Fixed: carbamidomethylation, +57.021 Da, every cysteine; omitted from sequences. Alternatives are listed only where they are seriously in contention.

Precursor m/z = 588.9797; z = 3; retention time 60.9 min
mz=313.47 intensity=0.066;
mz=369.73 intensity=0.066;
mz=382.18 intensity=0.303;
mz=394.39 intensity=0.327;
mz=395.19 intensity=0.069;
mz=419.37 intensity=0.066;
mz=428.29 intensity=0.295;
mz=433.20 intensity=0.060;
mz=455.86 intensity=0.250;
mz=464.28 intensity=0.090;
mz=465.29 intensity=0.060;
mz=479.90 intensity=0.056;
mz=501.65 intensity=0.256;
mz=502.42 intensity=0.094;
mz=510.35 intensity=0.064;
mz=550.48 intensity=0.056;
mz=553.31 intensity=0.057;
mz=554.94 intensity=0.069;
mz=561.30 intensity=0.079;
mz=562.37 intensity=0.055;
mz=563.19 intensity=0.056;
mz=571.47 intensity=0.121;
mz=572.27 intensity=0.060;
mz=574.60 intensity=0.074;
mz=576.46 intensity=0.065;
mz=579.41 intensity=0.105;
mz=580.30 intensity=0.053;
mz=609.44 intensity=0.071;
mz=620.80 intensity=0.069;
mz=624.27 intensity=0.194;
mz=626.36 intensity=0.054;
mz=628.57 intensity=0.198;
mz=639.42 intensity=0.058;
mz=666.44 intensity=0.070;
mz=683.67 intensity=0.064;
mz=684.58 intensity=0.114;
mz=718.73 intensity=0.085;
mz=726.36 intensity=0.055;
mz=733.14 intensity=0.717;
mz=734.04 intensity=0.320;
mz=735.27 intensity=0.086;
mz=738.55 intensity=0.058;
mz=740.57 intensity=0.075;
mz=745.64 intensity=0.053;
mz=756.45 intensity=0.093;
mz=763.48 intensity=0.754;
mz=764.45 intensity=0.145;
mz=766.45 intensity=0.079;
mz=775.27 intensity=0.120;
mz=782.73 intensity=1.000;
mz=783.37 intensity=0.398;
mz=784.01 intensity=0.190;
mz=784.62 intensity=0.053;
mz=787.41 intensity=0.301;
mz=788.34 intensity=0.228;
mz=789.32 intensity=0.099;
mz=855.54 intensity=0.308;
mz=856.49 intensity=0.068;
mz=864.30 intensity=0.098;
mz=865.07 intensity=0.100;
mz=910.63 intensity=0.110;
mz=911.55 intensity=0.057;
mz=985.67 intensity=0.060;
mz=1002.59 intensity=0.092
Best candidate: QDVNLSVVFPGVYATR
Confidence: fairly high
Mods: none | Formula: C80H125N21O24 | Calculated monoisotopic mass: 1763.9206 Da | Precursor error: -1.9 ppm | Explained intensity: 35% | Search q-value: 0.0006 | Organism: Trypanosoma brucei | Observed mass: 1763.917 Da
Fragment annotation: 510.35: y4 | 609.44: y5 | 666.44: y6 | 763.48: y7 | 382.18: y7^2+ | 910.63: y8 | 455.86: y8^2+ | 554.94: y10^2+ | 756.45: b7 | 855.54: b8 | 428.29: b8^2+ | 1002.59: b9 | 501.65: b9^2+ | 550.48: b10^2+ | 628.57: b12^2+ | 553.31: b5-NH3 | 639.42: b6-H2O | 764.45: y7 M+1 | 856.49: b8 M+1 | 911.55: y8 M+1

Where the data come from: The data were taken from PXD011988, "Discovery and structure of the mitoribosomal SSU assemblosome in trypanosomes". Sample species: Trypanosoma brucei brucei TREU927. Recorded for this sample: strain: TREU927; material: affinity-purified mitoribosomal small subunit assembly intermediate. Peptides were produced with trypsin as the protease. Run on LTQ Orbitrap Elite. MS2 resolution: low (0.5 m/z tolerance).